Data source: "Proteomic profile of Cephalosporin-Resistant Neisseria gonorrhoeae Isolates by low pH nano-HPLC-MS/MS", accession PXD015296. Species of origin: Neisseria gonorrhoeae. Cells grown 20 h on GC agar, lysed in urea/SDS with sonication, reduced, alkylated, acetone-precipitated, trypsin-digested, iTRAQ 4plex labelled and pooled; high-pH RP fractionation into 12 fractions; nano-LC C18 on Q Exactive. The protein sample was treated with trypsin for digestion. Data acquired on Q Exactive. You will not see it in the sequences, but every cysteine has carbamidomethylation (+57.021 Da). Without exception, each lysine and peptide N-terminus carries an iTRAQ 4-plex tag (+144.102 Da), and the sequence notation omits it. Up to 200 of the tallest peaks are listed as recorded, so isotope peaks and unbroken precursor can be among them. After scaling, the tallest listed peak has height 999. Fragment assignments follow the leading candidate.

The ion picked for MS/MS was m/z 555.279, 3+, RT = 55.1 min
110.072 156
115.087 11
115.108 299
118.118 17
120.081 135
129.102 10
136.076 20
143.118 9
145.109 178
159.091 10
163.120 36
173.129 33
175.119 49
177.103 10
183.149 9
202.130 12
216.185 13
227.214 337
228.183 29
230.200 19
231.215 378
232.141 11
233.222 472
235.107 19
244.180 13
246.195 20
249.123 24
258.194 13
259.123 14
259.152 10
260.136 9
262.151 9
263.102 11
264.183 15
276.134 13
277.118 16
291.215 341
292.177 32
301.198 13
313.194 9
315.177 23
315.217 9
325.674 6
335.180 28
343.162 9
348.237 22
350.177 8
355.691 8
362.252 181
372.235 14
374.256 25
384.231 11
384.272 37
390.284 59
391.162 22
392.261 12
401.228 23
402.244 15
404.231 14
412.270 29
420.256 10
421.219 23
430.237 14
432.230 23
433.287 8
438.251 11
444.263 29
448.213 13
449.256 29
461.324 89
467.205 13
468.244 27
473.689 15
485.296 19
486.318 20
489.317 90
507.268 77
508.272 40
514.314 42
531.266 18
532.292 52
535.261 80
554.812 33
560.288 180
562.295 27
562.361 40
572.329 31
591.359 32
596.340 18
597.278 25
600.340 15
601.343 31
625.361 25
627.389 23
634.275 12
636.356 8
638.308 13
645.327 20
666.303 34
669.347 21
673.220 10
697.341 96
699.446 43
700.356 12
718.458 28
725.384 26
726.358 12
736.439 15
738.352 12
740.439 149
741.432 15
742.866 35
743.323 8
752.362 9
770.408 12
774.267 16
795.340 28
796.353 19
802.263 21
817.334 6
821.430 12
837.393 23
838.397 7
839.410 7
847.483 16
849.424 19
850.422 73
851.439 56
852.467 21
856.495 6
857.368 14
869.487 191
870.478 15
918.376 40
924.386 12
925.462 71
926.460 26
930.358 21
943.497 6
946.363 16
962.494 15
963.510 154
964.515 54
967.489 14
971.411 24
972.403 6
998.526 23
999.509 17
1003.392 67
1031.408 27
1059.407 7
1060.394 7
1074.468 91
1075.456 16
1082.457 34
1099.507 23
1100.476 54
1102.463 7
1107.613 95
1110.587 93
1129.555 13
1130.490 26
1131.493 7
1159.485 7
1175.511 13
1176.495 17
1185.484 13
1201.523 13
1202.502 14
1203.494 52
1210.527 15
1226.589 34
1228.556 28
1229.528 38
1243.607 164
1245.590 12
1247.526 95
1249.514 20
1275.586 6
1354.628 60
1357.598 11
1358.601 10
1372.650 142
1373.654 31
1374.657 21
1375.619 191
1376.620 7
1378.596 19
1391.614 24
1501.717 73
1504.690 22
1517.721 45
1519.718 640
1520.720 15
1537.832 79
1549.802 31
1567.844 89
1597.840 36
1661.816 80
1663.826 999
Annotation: 291.215 = y(1) +K, 362.252 = y(2) +A, 461.324 = y(3) +V, 562.361 = y(4) +T, 718.458 = y(6) +GV, 869.487 = y(7) +E[Cation:Na], 998.526 = y(8) +E, 1129.555 = y(9) +M, 1243.607 = y(10) +N, 1372.650 = y(11) +E, 292.177 = b(1) +F, 421.219 = b(2) +E, 535.261 = b(3) +N, 666.303 = b(4) +M, 795.340 = b(5) +E, 946.363 = b(6) +E[Cation:Na], 1003.392 = b(7) +G, 1102.463 = b(8) +V, 1203.494 = b(9) +T, 852.467 = y(7)-NH3, 1226.589 = y(10)-NH3, 1354.628 = y(11)-H2O, 1185.484 = b(9)-H2O, 264.183 = a(1), 507.268 = a(3), 638.308 = a(4), 918.376 = a(6), 1074.468 = a(8), 1175.511 = a(9), 1663.826 = precursor, 120.081 = imm. F, 145.109 = cleaved tag, 115.108 = tag reporter, 508.272 = a(3)+i, 1373.654 = y(11)+i, 1374.657 = y(11)+2i
Assignment: FENMEEGVTVAK and a sodium ion in place of a proton (+21.982 Da), position not fixed by the fragments, probability 90%
Source protein: DNA-directed RNA polymerase subunit beta' (rpoC, Q5F5R6)
Location: 1040-1051
Taxon: Neisseria gonorrhoeae
Precursor neutral mass: 1662.815 Da